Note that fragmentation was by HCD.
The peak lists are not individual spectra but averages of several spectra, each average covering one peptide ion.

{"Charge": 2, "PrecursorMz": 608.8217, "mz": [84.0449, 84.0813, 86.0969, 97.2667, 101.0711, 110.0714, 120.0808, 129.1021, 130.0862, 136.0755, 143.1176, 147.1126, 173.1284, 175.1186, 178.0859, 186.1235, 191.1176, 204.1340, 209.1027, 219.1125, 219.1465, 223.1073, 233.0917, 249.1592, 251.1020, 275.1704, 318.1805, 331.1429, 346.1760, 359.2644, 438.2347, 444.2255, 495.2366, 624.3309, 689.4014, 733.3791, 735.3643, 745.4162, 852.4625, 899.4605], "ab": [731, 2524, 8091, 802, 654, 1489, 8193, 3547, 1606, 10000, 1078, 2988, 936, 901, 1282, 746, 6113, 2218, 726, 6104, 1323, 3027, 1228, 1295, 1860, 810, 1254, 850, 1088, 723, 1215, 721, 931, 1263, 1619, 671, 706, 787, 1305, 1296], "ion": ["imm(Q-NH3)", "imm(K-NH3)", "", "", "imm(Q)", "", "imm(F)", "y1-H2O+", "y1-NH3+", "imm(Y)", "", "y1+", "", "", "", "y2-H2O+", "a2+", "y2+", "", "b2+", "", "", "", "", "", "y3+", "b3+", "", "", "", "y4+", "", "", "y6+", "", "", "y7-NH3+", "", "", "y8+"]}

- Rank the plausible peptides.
  AFVFQSVYAGK (prob. 0.99)

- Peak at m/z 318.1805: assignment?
  m/z 318.1805 is b3+: the first 3 residues (AFV), charge 1+.

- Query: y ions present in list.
  y1, y2, y3, y4, y6 and y8.

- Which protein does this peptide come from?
  Prophage integrase IntF (intF, P71298), residues 70 to 80.

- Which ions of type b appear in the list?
  b2 and b3.